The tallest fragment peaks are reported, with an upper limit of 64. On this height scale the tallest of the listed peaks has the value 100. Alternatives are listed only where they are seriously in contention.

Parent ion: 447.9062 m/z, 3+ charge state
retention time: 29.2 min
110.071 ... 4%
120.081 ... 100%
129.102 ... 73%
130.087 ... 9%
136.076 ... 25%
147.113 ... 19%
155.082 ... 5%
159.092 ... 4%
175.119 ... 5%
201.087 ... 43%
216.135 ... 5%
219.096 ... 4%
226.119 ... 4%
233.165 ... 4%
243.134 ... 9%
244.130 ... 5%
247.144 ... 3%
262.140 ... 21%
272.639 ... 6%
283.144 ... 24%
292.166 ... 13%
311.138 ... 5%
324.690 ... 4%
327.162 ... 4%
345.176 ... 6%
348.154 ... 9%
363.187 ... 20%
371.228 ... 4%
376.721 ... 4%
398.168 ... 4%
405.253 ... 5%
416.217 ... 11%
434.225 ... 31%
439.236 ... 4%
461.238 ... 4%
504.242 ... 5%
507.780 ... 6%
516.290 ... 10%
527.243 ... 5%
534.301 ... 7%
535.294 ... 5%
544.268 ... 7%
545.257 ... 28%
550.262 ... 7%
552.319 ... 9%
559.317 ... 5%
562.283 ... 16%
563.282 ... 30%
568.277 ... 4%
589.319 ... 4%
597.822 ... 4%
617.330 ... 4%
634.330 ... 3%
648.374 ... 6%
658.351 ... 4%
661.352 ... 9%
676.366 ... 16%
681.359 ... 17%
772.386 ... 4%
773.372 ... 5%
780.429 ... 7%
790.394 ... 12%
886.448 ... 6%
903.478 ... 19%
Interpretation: FYKIEVQATDK - confident, 99%
Modifications: none
Formula: C62H96N14O19
Matched intensity: 73%
Backbone bonds with an ion: 10 of 10
Observed mass: 1340.697 Da
Order taken from the database: none
Labelled peaks:
110.071 ... 4% ?
120.081 ... 100% Imm-F
129.102 ... 73% y1-H2O
130.087 ... 9% y1-NH3
136.076 ... 25% Imm-Y
147.113 ... 19% y1
155.082 ... 5% ?
159.092 ... 4% ?
175.119 ... 5% ?
201.087 ... 43% ?
216.135 ... 5% ?
219.096 ... 4% ?
226.119 ... 4% ?
233.165 ... 4% ?
243.134 ... 9% int. IE
244.130 ... 5% y2-H2O
247.144 ... 3% ?
262.140 ... 21% y2
272.639 ... 6% y5-H2O++
283.144 ... 24% a2
292.166 ... 13% int. YK
311.138 ... 5% b2
324.690 ... 4% ?
327.162 ... 4% ?
345.176 ... 6% y3-H2O
348.154 ... 9% ?
363.187 ... 20% y3
371.228 ... 4% int. KIE
376.721 ... 4% ?
398.168 ... 4% ?
405.253 ... 5% int. YKI
416.217 ... 11% y4-H2O
434.225 ... 31% y4
439.236 ... 4% b3
461.238 ... 4% ?
504.242 ... 5% ?
507.780 ... 6% y9-NH3++
516.290 ... 10% y9++
527.243 ... 5% ?
534.301 ... 7% ?
535.294 ... 5% b4-NH3
544.268 ... 7% y5-H2O
545.257 ... 28% y5-NH3
550.262 ... 7% ?
552.319 ... 9% b4
559.317 ... 5% ?
562.283 ... 16% y5
563.282 ... 30% ?
568.277 ... 4% ?
589.319 ... 4% ?
597.822 ... 4% y10++
617.330 ... 4% ?
634.330 ... 3% ?
648.374 ... 6% ?
658.351 ... 4% ?
661.352 ... 9% y6
676.366 ... 16% ?
681.359 ... 17% b5
772.386 ... 4% y7-H2O
773.372 ... 5% y7-NH3
780.429 ... 7% b6
790.394 ... 12% y7
886.448 ... 6% y8-NH3
903.478 ... 19% y8

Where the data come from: Experimental condition: run type: standard. MS2 fragmentation method: HCD. Material: synthetic peptides.